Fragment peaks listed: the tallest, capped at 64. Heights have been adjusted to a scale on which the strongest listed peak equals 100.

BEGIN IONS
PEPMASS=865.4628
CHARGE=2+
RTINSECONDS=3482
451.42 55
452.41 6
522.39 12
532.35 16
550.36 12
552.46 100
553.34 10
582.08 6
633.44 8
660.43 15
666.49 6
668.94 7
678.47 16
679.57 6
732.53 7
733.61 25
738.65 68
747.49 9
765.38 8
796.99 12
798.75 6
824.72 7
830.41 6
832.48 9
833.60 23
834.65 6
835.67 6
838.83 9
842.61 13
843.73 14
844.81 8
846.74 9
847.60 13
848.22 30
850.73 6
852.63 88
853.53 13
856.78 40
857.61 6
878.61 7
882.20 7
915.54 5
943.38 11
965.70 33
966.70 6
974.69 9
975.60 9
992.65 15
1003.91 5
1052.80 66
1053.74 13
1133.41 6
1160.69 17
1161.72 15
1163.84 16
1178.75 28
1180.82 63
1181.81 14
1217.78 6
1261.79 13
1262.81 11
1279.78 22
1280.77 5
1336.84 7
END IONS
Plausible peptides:
1) YTEGVQSLNWTK[TMTpro] (0.99)
PTMs: a TMTpro tag on K12
Precursor mass error: +6.0 ppm
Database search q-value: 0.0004
Measured neutral mass: 1728.911 Da
Order not shown by the fragments: Y1-T2, G4-V5
Fragment matches:
mz,ion
552.46,y(2)+
852.63,y(4)+
738.65,y(3)+
1052.80,y(6)+
1180.82,y(7)+
451.42,y(1)+ or b(4)+
856.78,parent-H2O++
965.70,y(5)+
1178.75,b(10)+
733.61,y(10)++
1279.78,b(11)+
1160.69,b(10)-H2O+
1163.84,y(7)-NH3+
678.47,b(6)+
532.35,b(5)-H2O+
660.43,b(6)-H2O+
992.65,b(9)+
1181.81,y(7)+ iso1
1261.79,b(11)-H2O+ or y(8)-H2O+
1053.74,y(6)+ iso1
853.53,y(4)+ iso1
550.36,b(5)+
522.39,a(5)+
553.34,y(2)+ iso1
975.60,b(9)-NH3+
747.49,b(7)-H2O+
974.69,b(9)-H2O+
765.38,b(7)+
668.94,y(9)++
878.61,b(8)+
1336.84,y(9)+
679.57,b(6)+ iso1
966.70,y(5)+ iso1
582.08,y(7)-H2O++
1280.77,b(11)+ iso1

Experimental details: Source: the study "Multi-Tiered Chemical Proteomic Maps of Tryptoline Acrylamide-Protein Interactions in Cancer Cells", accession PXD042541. The sample analysed here came from Homo sapiens. Sample details: strain: Ramos; material: cells. Digestion protease: trypsin. Fragmentation used: CID. Fragment m/z values are accurate only to about 0.5.